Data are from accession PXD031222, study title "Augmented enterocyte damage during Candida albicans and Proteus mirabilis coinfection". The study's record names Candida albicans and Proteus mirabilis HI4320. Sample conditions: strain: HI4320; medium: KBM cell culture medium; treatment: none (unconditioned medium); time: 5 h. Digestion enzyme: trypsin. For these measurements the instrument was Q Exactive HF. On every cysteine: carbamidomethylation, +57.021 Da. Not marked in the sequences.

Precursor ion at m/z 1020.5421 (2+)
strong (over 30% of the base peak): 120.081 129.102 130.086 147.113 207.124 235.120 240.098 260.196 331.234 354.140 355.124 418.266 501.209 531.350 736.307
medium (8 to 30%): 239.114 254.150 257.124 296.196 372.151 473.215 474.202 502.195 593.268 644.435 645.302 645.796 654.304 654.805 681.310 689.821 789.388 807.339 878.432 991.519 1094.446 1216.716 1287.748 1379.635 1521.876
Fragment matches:
120.081,Imm-F
129.102,y1-H2O
130.086,y1-NH3
147.113,y1
207.124,internal-PH-CO
235.120,internal-PH
239.114,b2-H2O
240.098,b2-NH3
257.124,b2
260.196,y2
331.234,y3
354.140,b3-H2O
355.124,b3-NH3
372.151,b3
418.266,y4
501.209,b4-H2O
502.195,b4-NH3
531.350,y5
593.268,internal-PHATGE
644.435,y6
654.304,b12-H2O²⁺
654.805,b12-H2O²⁺ M+1
689.821,b13-H2O²⁺
736.307,b6-NH3
807.339,b7-NH3
1094.446,b10-NH3
1216.716,y12
1287.748,y13
1521.876,y15
Candidate: QQDFPHATGELTALLSAIK 99%
PTMs: none
Protein's organism: Proteus mirabilis
Observed mass: 2039.070 Da
Order not fixed by the main ion series: P5-H6, T8-A13